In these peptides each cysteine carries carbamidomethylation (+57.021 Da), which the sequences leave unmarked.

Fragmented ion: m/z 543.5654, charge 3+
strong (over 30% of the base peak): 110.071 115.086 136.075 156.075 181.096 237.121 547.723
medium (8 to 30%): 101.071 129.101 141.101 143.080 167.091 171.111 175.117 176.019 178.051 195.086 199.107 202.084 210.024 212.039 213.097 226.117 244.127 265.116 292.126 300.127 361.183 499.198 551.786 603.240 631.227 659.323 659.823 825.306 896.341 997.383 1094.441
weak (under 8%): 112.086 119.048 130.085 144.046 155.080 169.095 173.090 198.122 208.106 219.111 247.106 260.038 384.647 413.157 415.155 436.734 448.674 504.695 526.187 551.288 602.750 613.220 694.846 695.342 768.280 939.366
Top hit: AATYQPTAGHSEDSGH
Probability correct: 99%
Modifications: none
Molecular formula: C67H97N21O27
Calculated mass: 1627.6863 Da
Mass error: -7.3 ppm
Intensity explained: 74%
Backbone bonds with an ion: 12 of 15
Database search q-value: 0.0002
Taxon: Streptomyces coelicolor
Measured neutral mass: 1627.674 Da
Residues whose order the peaks leave open: Y4-Q5, S11-E12
Matched peaks: 156.075 (y1), 213.097 (y2), 300.127 (y3), 415.155 (y4), 631.227 (y6), 768.280 (y7), 384.647 (y7^2+), 825.306 (y8), 413.157 (y8^2+), 896.341 (y9), 448.674 (y9^2+), 997.383 (y10), 499.198 (y10^2+), 1094.441 (y11), 547.723 (y11^2+), 143.080 (b2), 244.127 (b3), 195.086 (y2-H2O), 526.187 (y5-H2O), 613.220 (y6-H2O), 602.750 (y12-H2O^2+), 603.240 (y12-NH3^2+), 226.117 (b3-H2O), 115.086 (a2), 155.080 (internal AT-H2O), 171.111 (internal PT-CO), 173.090 (internal AT), 181.096 (internal PT-H2O), 199.107 (internal PT), 237.121 (internal TY-CO), 247.106 (internal TY-H2O), 265.116 (internal TY), 292.126 (internal YQ), 101.071 (Q immonium), 110.071 (H immonium), 136.075 (Y immonium)

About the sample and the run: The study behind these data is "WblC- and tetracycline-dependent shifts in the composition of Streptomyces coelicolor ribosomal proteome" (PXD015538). In terms of species, the sample is from Streptomyces coelicolor A3(2). Sample details: strain: A3(2); material: 70S ribosome fraction; genotype: wild type; treatment: untreated. Proteolysis: trypsin. Instrument = Q Exactive; fragmentation = HCD.